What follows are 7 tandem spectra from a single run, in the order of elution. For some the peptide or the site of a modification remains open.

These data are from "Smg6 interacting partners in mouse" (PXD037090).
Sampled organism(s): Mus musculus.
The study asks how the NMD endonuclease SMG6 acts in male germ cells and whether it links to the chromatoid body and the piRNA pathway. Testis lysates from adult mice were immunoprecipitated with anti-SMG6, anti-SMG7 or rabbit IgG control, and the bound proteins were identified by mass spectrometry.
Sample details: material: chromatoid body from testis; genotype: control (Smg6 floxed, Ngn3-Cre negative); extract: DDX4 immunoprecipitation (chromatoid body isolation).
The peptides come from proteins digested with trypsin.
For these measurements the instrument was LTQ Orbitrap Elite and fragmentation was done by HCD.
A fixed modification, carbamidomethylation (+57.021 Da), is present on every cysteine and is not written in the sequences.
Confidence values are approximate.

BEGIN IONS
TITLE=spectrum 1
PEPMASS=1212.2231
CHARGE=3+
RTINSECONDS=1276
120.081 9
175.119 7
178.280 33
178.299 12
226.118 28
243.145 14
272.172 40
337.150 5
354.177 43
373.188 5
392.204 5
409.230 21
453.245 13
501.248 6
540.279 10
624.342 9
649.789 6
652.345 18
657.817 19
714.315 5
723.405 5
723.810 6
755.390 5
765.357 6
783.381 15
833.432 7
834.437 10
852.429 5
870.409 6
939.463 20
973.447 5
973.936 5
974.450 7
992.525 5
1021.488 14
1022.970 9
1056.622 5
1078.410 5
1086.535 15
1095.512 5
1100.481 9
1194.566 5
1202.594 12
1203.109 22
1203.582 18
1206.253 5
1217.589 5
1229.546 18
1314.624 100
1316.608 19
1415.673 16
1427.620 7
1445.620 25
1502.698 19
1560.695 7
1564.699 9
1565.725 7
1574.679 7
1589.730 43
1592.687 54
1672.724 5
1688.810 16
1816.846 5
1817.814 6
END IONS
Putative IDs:
  VSNTLHMSTEESEFPQQVSSTPMFSENTVHPR isolated at M+1 98%
Backbone bonds with an ion: 19 of 31; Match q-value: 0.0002
Matched peaks: 175.119 y1, 272.172 y2, 409.230 y3, 852.429 y7, 939.463 y8, 1086.535 y9, 1217.589 y10, 1314.624 y11, 657.817 y11^2+, 1415.673 y12, 1502.698 y13, 1589.730 y14, 1688.810 y15, 1816.846 y16, 1021.488 y18^2+, 652.345 b6, 783.381 b7, 870.409 b8, 1229.546 b11, 1445.620 b13, 1592.687 b14, 1817.814 b16, 973.447 b17^2+, 1022.970 b18^2+, 392.204 y3-NH3, 1194.566 y21-NH3^2+, 765.357 b7-H2O, 649.789 b12-H2O^2+, 1427.620 b13-H2O, 714.315 b13-H2O^2+, 1574.679 b14-H2O, 1672.724 b15-NH3, 624.342 a6, 755.390 a7, 1564.699 a14, 226.118 int. PQ, 354.177 int. PQQ, 373.188 int. FPQ, 453.245 int. PQQV, 501.248 int. FPQQ, 540.279 int. PQQVS, 120.081 imm. F

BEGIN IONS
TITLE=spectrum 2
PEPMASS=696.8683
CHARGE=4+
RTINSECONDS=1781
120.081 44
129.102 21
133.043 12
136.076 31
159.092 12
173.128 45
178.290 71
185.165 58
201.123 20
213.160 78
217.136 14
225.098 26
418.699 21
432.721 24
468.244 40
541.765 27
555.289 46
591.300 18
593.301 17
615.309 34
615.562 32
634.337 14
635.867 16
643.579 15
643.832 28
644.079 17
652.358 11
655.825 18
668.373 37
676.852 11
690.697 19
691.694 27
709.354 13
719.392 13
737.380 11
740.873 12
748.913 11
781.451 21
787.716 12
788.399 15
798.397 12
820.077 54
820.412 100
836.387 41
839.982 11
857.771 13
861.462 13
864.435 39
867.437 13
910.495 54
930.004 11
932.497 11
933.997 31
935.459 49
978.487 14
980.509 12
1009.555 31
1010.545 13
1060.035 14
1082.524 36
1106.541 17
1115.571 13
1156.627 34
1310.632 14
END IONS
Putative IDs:
  LVLPMIKEHIMQMLQNPDWKYR isolated at M+1 85%
Backbone bonds with an ion: 8 of 21; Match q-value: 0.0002
Matched peaks: 652.358 y4, 864.435 y6, 432.721 y6^2+, 978.487 y7, 1106.541 y8, 1115.571 y17^2+, 787.716 y18^3+, 820.077 y19^3+, 615.309 y19^4+, 857.771 y20^3+, 643.579 y20^4+, 213.160 b2, 185.165 a2, 136.076 imm. Y, 159.092 imm. W, 615.562 y19^4+ isotope, 643.832 y20^4+ isotope, 644.079 y20^4+ 2nd isotope, 820.412 y19^3+ isotope

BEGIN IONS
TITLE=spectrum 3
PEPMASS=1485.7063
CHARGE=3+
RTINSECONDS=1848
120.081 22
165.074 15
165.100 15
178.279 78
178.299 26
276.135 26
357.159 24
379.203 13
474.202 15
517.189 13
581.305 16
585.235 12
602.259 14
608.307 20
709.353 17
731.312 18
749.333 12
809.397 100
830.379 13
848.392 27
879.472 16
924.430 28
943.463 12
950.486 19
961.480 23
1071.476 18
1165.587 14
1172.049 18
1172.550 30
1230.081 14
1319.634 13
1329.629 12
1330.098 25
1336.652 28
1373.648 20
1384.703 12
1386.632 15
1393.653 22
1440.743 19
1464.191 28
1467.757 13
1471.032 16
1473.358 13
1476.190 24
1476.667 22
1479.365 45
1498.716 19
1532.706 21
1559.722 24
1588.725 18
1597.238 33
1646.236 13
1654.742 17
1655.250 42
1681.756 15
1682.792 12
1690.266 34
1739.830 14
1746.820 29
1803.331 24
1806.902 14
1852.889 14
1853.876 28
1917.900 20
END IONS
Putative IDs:
  FQGTWEVILADEHGVIAEDMISRFPCN[Deamidated]GNSQAGLTTQTMK isolated at M+2 90%
Backbone bonds with an ion: 18 of 39
Matched peaks: 379.203 y3, 608.307 y5, 709.353 y6, 879.472 y8, 950.486 y9, 1165.587 y11, 1336.652 y13, 1172.049 y21^2+, 1464.191 y27^2+, 1532.706 y28^2+, 1597.238 y29^2+, 1654.742 y30^2+, 1690.266 y31^2+, 1746.820 y32^2+, 1803.331 y33^2+, 1852.889 y34^2+, 276.135 b2, 749.333 b6, 848.392 b7, 961.480 b8, 1682.792 b15, 1319.634 y13-NH3, 1588.725 y29-NH3^2+, 1646.236 y30-NH3^2+, 1681.756 y31-NH3^2+, 731.312 b6-H2O, 830.379 b7-H2O, 943.463 b8-H2O, 1479.365 precursor-NH3^3+, 120.081 imm. F, 1172.550 y21^2+ isotope, 1655.250 y30^2+ isotope

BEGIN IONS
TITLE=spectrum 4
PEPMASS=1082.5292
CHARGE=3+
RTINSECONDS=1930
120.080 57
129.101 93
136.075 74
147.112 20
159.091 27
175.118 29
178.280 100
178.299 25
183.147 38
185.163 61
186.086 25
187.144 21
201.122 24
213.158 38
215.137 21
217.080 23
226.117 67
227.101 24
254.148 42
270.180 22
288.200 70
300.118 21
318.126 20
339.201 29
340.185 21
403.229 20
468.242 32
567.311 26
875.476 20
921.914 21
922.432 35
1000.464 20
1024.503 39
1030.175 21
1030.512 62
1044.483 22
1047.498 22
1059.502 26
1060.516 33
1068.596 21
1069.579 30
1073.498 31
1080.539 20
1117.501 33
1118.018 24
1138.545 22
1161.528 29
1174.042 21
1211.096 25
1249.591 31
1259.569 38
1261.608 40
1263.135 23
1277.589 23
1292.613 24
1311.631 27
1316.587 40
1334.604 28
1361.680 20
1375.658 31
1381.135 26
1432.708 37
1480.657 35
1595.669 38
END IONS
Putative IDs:
  VLGTLENGNLDLYFVDFGDN[Deamidated]GDCALKDLR isolated at M+1 90%
Backbone bonds with an ion: 14 of 28
Matched peaks: 175.118 y1, 288.200 y2, 403.229 y3, 875.476 y7, 1277.589 y11, 1334.604 y12, 921.914 y16^2+, 1117.501 y19^2+, 1174.042 y20^2+, 1259.569 y22^2+, 1316.587 y23^2+, 1381.135 y24^2+, 213.158 b2, 270.180 b3, 1030.512 y9-NH3, 185.163 a2, 120.080 imm. F, 136.075 imm. Y

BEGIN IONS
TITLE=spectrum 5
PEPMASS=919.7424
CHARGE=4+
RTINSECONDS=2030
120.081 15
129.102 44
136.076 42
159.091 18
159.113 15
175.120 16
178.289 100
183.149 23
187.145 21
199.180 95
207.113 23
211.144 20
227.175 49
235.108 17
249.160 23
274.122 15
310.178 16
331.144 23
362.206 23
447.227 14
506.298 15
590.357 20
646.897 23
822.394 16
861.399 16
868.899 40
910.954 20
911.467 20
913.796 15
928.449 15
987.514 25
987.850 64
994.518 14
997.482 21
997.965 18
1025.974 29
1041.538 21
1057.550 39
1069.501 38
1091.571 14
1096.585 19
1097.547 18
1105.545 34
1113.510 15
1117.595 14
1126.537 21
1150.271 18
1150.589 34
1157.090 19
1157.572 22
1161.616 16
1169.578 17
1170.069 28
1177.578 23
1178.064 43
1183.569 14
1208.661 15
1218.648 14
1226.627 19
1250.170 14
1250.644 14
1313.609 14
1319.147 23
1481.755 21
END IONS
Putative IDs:
  ILYDPLPIIWLKPGESASFLHQDIYVCPVYK isolated at M+1 90%
Backbone bonds with an ion: 10 of 30; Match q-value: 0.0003
Matched peaks: 310.178 y2, 506.298 y4, 928.449 y7, 1041.538 y8, 1105.545 y19^2+, 1169.578 y20^2+, 1319.147 y22^2+, 987.514 y25^3+, 1057.550 y27^3+, 1150.271 y29^3+, 227.175 b2, 129.102 y1-H2O, 911.467 y15-H2O^2+, 199.180 a2, 120.081 imm. F, 136.076 imm. Y, 159.091 imm. W, 987.850 y25^3+ isotope

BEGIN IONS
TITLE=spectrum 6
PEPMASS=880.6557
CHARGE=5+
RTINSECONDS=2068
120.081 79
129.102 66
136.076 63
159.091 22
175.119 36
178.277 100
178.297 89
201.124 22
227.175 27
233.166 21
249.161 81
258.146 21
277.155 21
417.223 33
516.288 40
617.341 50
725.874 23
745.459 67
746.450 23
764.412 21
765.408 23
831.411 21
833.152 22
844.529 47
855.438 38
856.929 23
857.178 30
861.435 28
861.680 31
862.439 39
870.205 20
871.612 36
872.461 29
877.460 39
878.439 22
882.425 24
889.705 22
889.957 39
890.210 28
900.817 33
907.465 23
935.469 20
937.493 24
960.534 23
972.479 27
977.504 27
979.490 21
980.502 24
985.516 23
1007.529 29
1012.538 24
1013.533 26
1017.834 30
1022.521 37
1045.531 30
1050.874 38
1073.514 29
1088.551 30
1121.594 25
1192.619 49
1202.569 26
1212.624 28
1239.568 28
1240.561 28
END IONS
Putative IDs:
  LYGVQFHPEVGLTENGKVILKNFLYDIAGCSGNFTVQNR isolated at M+1 50%
  LYGVQFHPEVGLTEN[Deamidated]GKVILKNFLYDIAGCSGNFTVQNR 35%
The extra dalton could be deamidation or an isotope peak.
Matched peaks (top candidate): 175.119 y1, 417.223 y3, 516.288 y4, 617.341 y5, 764.412 y6, 878.439 y7, 935.469 y8, 1022.521 y9, 1239.568 y11, 277.155 b2, 861.435 y7-NH3, 862.439 b16-H2O^2+, 249.161 a2, 120.081 imm. F, 136.076 imm. Y

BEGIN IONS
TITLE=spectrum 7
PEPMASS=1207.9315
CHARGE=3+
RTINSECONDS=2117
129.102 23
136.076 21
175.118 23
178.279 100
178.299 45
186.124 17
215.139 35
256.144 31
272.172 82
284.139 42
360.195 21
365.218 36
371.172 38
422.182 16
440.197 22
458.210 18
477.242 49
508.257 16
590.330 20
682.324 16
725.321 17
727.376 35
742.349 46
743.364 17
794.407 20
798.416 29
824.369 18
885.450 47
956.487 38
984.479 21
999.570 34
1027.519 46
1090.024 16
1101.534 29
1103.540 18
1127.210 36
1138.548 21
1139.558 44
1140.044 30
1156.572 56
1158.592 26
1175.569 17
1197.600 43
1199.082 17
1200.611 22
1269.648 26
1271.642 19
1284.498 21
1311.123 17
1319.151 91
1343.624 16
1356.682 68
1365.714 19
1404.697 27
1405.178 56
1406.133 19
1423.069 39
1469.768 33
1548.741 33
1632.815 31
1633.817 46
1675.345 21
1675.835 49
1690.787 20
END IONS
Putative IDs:
  EIPWSSIGNPYVVECTGVYLSIEAASAHISSGAR isolated at M+1 95%
Backbone bonds with an ion: 17 of 33; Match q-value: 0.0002
Matched peaks: 175.118 y1, 477.242 y5, 590.330 y6, 727.376 y7, 798.416 y8, 885.450 y9, 956.487 y10, 1027.519 y11, 1156.572 y12, 1269.648 y13, 1356.682 y14, 1469.768 y15, 1632.815 y16, 1090.024 y21^2+, 1139.558 y22^2+, 1319.151 y25^2+, 1404.697 y27^2+, 984.479 b9, 1138.548 y12-H2O, 508.257 b4-H2O, 682.324 b6-H2O, 215.139 a2, 371.172 int. PWS, 136.076 imm. Y, 1633.817 y16 isotope